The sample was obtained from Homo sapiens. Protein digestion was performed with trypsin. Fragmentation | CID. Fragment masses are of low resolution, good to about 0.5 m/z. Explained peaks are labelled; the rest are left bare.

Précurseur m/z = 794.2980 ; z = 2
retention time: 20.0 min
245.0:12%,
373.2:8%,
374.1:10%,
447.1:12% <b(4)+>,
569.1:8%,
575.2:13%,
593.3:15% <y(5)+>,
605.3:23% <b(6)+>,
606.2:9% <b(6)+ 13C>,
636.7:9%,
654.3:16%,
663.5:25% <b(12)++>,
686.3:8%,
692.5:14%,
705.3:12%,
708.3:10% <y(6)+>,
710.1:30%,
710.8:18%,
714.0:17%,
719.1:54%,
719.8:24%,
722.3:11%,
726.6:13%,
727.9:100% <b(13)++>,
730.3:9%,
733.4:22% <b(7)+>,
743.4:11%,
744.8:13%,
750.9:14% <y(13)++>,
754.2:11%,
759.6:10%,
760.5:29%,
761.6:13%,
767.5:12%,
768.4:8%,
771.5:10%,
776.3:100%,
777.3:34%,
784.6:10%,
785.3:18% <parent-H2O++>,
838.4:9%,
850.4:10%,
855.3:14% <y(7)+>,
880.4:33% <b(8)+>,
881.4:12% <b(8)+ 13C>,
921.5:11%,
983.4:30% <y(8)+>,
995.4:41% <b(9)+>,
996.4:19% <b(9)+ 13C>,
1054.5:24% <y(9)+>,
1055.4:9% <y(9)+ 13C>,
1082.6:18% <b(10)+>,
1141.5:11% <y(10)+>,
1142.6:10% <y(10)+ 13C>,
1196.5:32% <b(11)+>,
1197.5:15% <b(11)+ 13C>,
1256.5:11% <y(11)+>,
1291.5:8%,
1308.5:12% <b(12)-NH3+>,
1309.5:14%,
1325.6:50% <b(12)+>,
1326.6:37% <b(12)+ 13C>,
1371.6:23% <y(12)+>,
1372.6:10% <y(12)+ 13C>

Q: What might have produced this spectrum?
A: SEDDSAKFDSNEED
Probability: 0.99

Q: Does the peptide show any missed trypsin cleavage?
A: 1; cleavage was missed after K7.